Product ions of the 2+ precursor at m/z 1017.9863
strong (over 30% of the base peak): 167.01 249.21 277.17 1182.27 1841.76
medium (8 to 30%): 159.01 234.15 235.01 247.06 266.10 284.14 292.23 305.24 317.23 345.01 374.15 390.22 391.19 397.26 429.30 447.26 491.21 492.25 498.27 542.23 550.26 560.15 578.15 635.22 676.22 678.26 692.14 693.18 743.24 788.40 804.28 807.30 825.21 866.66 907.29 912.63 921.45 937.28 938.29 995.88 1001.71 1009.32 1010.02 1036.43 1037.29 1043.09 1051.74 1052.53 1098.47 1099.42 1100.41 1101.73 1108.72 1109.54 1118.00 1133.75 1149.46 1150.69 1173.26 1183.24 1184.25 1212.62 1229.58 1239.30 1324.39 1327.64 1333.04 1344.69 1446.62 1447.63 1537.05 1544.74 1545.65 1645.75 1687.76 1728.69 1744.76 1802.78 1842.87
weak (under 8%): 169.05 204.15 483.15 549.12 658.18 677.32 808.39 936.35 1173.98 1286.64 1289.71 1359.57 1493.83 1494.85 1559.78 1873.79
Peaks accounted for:
| m/z | ion |
|---|---|
| 159.01 | imm. W |
| 167.01 | a1 |
| 234.15 | y2 |
| 292.23 | b2 |
| 305.24 | y3 |
| 491.21 | y4 |
| 492.25 | b4 |
| 549.12 | b5 |
| 692.14 | y6 |
| 807.30 | y7 or b7-NH3 |
| 937.28 | b8 |
| 938.29 | b8 M+1 |
| 1098.47 | y9 |
| 1099.42 | y9 M+1 |
| 1100.41 | b9 |
| 1544.74 | b13 |
| 1545.65 | b13 M+1 |
Candidate: [+57.0215]-HPVTGQFLYQDSNWASK (prob. 60%); alternatively H[+57.0215]PVTGQFLYQDSNWASK (prob. 5%)
Too few site-determining ions to place the modification firmly.
Precursor neutral mass: 2033.958 Da

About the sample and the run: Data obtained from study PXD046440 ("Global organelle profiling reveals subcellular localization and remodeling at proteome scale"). The study covers Homo sapiens and Human coronavirus OC43. Conditions of this sample: strain: HEK293; material: cells. The protease used was trypsin. MS instrument: Orbitrap Fusion Lumos | fragmentation: HCD. Fragment masses are of low resolution, good to about 0.5 m/z.